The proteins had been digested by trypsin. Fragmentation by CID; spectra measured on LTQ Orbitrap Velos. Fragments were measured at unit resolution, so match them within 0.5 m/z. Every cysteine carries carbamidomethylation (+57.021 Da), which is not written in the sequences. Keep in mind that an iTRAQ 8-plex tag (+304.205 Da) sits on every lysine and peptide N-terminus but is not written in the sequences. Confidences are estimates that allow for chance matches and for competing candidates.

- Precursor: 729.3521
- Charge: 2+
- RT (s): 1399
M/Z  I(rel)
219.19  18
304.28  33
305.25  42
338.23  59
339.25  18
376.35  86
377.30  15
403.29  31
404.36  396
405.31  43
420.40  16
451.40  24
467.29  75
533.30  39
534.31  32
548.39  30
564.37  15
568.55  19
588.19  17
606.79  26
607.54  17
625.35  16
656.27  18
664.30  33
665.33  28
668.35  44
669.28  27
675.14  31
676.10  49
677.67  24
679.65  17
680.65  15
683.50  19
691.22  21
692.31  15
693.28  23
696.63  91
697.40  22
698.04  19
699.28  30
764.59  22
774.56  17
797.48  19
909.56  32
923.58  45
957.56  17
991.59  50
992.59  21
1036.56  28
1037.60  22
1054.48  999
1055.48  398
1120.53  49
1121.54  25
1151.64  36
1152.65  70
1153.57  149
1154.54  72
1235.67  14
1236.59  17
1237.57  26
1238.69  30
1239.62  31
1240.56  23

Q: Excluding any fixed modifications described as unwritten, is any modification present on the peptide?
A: No modifications to list.

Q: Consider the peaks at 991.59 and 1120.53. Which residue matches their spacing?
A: Gap: 128.94 | Match: glutamate (E) | Residue mass: 129.04

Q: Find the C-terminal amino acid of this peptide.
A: Arginine, i.e. R.

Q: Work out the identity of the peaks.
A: 338.23 (y2+ +YR) | 467.29 (y3+ +E) | 1054.48 (y9+) | 404.36 (b1+ +V) | 991.59 (b7+) | 1120.53 (b8+ +E) | 1036.56 (y9-H2O+) | 376.35 (a1+) | 405.31 (b1+ isotope) | 992.59 (b7+ isotope) | 1037.60 (y9-H2O+ isotope) | 1055.48 (y9+ isotope) | 1121.54 (b8+ isotope)

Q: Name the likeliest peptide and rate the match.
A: VPCGASDEYR
Assignment confidence: confident

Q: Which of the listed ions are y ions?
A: y2, y3 and y9.